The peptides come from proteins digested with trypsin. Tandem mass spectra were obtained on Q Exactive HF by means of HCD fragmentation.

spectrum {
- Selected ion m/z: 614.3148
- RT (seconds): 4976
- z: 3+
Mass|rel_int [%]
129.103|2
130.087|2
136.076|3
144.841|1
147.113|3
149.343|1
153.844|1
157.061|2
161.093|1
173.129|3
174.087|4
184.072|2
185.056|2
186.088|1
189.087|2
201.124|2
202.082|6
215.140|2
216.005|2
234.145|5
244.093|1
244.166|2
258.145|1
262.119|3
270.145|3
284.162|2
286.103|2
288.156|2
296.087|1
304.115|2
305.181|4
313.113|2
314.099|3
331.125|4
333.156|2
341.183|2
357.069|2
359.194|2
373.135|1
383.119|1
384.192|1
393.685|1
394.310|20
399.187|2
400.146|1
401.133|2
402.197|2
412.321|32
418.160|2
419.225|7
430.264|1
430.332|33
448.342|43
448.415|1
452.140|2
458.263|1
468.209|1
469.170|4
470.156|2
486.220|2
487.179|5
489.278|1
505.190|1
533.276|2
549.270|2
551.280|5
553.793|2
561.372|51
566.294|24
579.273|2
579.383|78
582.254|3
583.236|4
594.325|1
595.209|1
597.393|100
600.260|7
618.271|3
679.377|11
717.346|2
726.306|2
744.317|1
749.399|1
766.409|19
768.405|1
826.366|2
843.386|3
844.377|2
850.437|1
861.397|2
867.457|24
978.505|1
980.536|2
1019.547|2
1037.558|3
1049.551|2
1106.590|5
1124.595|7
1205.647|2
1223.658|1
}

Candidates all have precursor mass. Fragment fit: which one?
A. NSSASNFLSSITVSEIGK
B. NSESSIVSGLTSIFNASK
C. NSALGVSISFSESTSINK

B, namely NSESSIVSGLTSIFNASK.

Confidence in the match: 0.99
Labelled peaks: y1-18 (129.103), y1-17 (130.087), y1 (147.113), a2 (174.087), b2-18 (184.072), b2-17 (185.056), b2 (202.082), y2 (234.145), int. SGL (258.145), int. SES-18 (286.103), y3-17 (288.156), int. SES (304.115), y3 (305.181), b3-18 (313.113), b3-17 (314.099), b3 (331.125), int. FNA (333.156), int. SGLT (359.194), b4-18 (400.146), b4-17 (401.133), y4-17 (402.197), b4 (418.160), y4 (419.225), b5-18 (487.179), b5 (505.190), y5-17 (549.270), y11-18^2+ (553.793), y5 (566.294), b6-18 (600.260), b6 (618.271), y6 (679.377), b7 (717.346), y7 (766.409), b9-18 (843.386), y8-17 (850.437), b9 (861.397), y8 (867.457), y9 (980.536), y10-18 (1019.547), y10 (1037.558), y11-18 (1106.590), y11 (1124.595), y12-18 (1205.647), y12 (1223.658)